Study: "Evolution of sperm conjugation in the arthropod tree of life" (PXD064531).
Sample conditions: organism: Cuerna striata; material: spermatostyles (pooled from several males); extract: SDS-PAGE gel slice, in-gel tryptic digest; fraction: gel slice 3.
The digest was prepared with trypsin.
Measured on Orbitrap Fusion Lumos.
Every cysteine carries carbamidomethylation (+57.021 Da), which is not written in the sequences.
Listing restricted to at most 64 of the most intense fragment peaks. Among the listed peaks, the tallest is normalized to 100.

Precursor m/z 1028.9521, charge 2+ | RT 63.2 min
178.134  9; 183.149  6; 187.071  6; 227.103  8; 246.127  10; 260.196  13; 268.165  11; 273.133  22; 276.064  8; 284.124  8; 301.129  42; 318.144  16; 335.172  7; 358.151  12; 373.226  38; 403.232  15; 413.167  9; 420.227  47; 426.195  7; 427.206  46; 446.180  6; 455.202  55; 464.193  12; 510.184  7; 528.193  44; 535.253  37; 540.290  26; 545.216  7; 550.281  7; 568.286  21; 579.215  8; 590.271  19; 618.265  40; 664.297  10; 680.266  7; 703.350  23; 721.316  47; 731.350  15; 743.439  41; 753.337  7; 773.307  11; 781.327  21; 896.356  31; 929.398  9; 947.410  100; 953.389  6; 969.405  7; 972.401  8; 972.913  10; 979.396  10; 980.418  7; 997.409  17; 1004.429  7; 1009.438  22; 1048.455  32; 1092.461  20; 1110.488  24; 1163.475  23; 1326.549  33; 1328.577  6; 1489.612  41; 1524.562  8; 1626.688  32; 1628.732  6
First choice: IPGYHYYDTPEGEDCLK, probability 99%
Modified residues: only the fixed ones
Chemical formula: C92H129N21O31S
Precursor error: +0.6 ppm
Matched intensity: 68%
Bond coverage: 12 of 16
Protein: NADH dehydrogenase [ubiquinone] 1 alpha subcomplex subunit 11 (g.13048, A0A1B6H0T4)
Position in protein: 10-26
Neutral mass: 2055.890 Da
Identified fragments: [(260.196, "y2"), (420.227, "y3"), (535.253, "y4"), (664.297, "y5"), (721.316, "y6"), (947.410, "y8"), (1048.455, "y9"), (1163.475, "y10"), (1326.549, "y11"), (1489.612, "y12"), (972.401, "y16++"), (268.165, "b3"), (568.286, "b5"), (731.350, "b6"), (1009.438, "b8"), (1110.488, "b9"), (929.398, "y8-H2O"), (550.281, "b5-H2O"), (183.149, "a2"), (540.290, "a5"), (703.350, "a6"), (187.071, "EG internal"), (227.103, "PE internal"), (273.133, "YH-CO internal"), (276.064, "DC internal"), (284.124, "PEG internal"), (301.129, "YH internal"), (318.144, "PGY internal"), (358.151, "GYH internal"), (413.167, "PEGE internal"), (455.202, "PGYH internal"), (464.193, "YHY internal"), (528.193, "PEGED internal"), (579.215, "HYYD internal"), (618.265, "PGYHY internal"), (781.327, "PGYHYY internal")]